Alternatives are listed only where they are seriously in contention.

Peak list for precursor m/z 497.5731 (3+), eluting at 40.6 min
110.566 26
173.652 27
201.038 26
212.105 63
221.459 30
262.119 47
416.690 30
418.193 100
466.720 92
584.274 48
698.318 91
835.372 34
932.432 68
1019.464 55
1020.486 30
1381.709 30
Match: PNFISPHNFMMR
Confidence: 0.99
Modifications: none; Elemental formula: C67H99N19O16S2; Calculated mass: 1489.6959 Da; Precursor mass error: +1.1 ppm; Bonds covered: 6 of 11; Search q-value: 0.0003; Protein match: Adenylyl-sulfate reductase subunit alpha (aprA, A0A4P6HRV0); Residues: 532-543; Observed mass: 1489.697 Da; Cleavage: one end was not made by the enzyme; Stretches of unproven order: P1-N2, F3-I4, F9-R12
Identified fragments:
212.105,b2
262.119,internal NF
418.193,y6++
466.720,y7++
584.274,y4
698.318,y5
835.372,y6
932.432,y7
1019.464,y8

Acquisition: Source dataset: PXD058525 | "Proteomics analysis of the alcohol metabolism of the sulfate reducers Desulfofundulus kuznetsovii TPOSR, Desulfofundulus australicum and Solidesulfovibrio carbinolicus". Sample details: material: cells; genotype: wild type; treatment: electron donor: methanol; dose: 20 mM; medium: sulfate basal medium with cobalt and vitamin B12; time: mid-exponential phase. The digest was prepared with trypsin. How were the spectra acquired? On Orbitrap Exploris 480, using HCD.